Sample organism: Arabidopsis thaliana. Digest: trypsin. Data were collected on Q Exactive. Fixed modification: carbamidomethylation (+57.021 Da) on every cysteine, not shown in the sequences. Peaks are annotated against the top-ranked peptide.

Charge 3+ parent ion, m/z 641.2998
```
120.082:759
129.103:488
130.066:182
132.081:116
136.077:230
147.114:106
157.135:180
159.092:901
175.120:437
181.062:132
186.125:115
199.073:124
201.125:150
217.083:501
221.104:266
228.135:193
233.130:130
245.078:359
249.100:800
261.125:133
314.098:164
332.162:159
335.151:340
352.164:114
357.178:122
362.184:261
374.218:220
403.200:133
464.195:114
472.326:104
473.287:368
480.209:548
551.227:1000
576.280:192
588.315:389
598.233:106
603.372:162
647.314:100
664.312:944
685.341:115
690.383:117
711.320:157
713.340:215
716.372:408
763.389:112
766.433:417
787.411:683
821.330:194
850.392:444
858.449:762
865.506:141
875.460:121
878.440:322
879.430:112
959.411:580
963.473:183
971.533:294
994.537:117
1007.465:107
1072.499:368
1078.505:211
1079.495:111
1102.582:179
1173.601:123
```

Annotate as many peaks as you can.
175.120	y1
335.151	y2
464.195	y3
551.227	y4
664.312	y5
850.392	y6
963.473	y7
1078.505	y8
249.100	b2
362.184	b3
576.280	b5
713.340	b6
357.178	b6^2
959.411	b8
480.209	b8^2
1072.499	b9
221.104	a2
685.341	a6
199.073	int(SE-H2O)
201.125	int(LS)
217.083	int(SE)
352.164	int(VDH)
159.092	Imm-W

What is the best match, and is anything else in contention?
[Gln->pyro-Glu]-QHIVDHMDLWLSECR (almost certain)